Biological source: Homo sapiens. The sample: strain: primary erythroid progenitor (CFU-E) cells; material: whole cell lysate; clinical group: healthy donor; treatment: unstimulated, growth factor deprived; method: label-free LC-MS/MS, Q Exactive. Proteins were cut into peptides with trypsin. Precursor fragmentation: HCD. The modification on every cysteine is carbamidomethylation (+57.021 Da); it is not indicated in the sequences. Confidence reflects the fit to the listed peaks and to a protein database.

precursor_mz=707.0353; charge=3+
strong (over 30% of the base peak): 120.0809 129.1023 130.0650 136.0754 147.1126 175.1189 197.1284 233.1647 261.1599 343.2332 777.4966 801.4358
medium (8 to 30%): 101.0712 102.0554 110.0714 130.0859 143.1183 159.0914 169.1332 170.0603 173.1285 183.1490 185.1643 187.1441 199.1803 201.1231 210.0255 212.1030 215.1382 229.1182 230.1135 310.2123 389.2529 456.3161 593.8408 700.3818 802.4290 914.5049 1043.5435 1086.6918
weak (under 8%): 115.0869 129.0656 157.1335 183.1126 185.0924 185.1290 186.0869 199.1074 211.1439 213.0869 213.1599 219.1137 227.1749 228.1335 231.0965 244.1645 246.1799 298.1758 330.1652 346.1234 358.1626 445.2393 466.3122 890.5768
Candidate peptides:
  LFLNETQTQEITEDIPVK isolated at M+1 0.30
  LFLN[Deamidated]ETQTQEITEDIPVK 0.25
  LFLNETQ[Deamidated]TQEITEDIPVK 0.20
  LFLNETQTQ[Deamidated]EITEDIPVK 0.15
From protein: Isoleucine--tRNA ligase, cytoplasmic (IARS1, P41252)
Location: 1227-1244
Species: Homo sapiens
Peak labels (top candidate): 147.1126 -> y1; 246.1799 -> y2; 343.2332 -> y3; 456.3161 -> y4; 700.3818 -> y6; 801.4358 -> y7; 914.5049 -> y8; 1043.5435 -> y9; 261.1599 -> b2; 129.1023 -> y1-18; 130.0859 -> y1-17; 233.1647 -> a2; 310.2123 -> int IPV; 346.1234 -> int TED; 101.0712 -> imm. Q; 102.0554 -> imm. E; 120.0809 -> imm. F